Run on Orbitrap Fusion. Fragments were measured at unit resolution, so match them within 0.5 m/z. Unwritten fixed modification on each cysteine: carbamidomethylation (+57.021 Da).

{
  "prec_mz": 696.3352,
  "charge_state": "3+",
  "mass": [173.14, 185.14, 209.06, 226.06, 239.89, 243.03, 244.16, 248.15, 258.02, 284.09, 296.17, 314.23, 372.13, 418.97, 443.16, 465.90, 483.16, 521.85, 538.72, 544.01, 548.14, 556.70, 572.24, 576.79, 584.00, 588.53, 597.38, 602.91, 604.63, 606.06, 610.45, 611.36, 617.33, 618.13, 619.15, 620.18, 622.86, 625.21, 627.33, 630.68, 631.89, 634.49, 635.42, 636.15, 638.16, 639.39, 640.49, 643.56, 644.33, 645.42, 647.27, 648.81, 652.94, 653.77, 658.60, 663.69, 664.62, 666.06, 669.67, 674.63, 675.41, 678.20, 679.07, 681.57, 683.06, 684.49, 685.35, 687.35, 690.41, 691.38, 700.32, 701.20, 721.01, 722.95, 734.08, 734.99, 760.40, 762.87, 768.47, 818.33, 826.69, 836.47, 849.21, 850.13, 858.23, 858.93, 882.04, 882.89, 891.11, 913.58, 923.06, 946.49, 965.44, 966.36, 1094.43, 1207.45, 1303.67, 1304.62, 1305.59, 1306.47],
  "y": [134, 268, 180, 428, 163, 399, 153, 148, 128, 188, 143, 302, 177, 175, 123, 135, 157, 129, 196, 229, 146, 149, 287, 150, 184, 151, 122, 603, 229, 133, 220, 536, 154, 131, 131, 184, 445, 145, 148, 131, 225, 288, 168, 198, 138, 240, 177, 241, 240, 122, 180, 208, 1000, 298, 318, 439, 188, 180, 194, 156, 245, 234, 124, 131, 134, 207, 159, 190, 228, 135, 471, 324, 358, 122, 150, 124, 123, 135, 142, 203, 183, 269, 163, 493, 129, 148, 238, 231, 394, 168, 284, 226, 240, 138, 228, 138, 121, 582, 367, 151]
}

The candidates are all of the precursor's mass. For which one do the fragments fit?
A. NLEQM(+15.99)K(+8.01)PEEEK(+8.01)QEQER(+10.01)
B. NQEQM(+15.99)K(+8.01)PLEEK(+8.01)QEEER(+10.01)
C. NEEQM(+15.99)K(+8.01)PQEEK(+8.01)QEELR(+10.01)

B fits best. Per candidate, the matched b and y ions number 6 for A, 21 for B and 7 for C.

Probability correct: 0.99
Peaks accounted for: y1 (185.14); b2-17 (226.06); b2 (243.03); y2-18 (296.17); y2 (314.23); b3 (372.13); y3 (443.16); b4-17 or y7(2+) (483.16); y4 (572.24); b5 (647.27); y10(2+) (652.94); y15(3+) (658.60); prec-18(3+) (690.41); y5 (700.32); y11(2+) (721.01); y6 (836.47); y13(2+) (858.93); y14(2+) (923.06); y7 (965.44); y7+i (966.36); y8 (1094.43); y10 (1304.62); y10+i (1305.59)